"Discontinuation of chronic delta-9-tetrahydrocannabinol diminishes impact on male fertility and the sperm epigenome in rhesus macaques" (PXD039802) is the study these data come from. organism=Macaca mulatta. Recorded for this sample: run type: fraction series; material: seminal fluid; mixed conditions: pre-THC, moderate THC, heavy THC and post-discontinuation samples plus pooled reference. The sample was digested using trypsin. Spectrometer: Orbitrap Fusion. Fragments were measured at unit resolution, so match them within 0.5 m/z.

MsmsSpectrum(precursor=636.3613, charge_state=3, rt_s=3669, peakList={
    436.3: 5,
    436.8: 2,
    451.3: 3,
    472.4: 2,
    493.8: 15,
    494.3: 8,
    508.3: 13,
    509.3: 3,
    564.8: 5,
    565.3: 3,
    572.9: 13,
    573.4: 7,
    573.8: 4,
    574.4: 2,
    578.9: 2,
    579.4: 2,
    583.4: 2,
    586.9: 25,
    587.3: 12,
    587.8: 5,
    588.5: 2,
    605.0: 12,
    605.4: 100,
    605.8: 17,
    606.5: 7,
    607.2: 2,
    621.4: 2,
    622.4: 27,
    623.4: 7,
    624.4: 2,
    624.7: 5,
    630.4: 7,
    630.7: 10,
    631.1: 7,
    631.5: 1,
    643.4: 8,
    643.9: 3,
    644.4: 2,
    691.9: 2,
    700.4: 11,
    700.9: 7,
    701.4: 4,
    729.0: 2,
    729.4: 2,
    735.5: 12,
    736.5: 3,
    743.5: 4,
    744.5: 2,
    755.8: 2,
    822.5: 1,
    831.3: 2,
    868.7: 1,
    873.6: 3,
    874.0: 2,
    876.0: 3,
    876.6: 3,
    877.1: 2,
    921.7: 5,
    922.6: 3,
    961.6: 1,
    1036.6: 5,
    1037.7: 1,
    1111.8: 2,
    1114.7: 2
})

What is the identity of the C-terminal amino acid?
K (lysine).

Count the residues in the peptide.
A total of 11 residues.

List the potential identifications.
(tmtpro)-TVTHQDWLNGK(tmtpro)
Estimated probability: 0.99
Alternatives: n/a

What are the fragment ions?
451.3  y1
508.3  y2
622.4  y3
735.5  y4
921.7  y5
1036.6  y6
743.5  b4
436.3  b5²⁺
493.8  b6²⁺
586.9  b7²⁺
643.4  b8²⁺
700.4  b9²⁺
729.0  b10²⁺
605.4  y3-NH3
630.7  p-H2O³⁺
509.3  y2 13C
623.4  y3 13C
736.5  y4 13C
744.5  b4 13C
922.6  y5 13C
1037.7  y6 13C